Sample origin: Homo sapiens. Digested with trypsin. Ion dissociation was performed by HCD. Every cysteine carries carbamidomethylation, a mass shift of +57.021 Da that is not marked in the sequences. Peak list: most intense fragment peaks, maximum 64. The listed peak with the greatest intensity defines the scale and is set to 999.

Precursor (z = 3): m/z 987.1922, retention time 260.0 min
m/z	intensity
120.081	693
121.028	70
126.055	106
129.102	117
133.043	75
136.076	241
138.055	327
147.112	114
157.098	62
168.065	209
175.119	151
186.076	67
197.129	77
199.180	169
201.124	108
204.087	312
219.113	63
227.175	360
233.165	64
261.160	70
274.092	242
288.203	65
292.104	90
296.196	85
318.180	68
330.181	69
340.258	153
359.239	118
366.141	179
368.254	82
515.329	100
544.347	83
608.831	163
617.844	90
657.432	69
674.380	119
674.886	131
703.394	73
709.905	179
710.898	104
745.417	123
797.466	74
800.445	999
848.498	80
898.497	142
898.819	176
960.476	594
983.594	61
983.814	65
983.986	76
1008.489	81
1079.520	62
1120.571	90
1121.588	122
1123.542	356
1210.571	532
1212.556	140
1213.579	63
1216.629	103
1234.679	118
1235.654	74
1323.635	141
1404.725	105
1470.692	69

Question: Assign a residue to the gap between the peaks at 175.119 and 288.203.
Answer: Gap: 113.084 | Match: leucine or isoleucine (L/I) | Residue mass: 113.084

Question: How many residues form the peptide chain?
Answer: 27 residues in total.

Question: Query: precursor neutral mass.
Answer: Subtract 1.00728 from the m/z and multiply the result by 3: 2958.555 Da.

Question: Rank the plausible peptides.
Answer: ILIFGLFEETALAAFLSYCPGMGVALR 0.99

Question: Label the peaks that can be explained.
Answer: 175.119 [y1 +R] | 288.203 [y2 +L] | 359.239 [y3 +A] | 515.329 [y5 +GV] | 703.394 [y7 +GM] | 800.445 [y8 +P] | 960.476 [y9 +C] | 1123.542 [y10 +Y] | 1210.571 [y11 +S] | 1323.635 [y12 +L] | 227.175 [b2 +IL] | 340.258 [b3 +I] | 544.347 [b5 +FG] | 657.432 [b6 +L] | 1234.679 [b11] | 199.180 [a2] | 129.102 [internal GV-28] | 157.098 [internal GV] | 201.124 [internal LS] | 219.113 [internal AF] | 233.165 [internal IF-28] | 261.160 [internal IF] | 318.180 [internal IFG] | 120.081 [immonium F] | 133.043 [immonium C(cam)] | 136.076 [immonium Y]

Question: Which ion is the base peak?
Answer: Peak m/z 800.445 -> y8: the last 8 residues (PGMGVALR), charge 1+.

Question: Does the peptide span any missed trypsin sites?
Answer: Missed cleavages: none.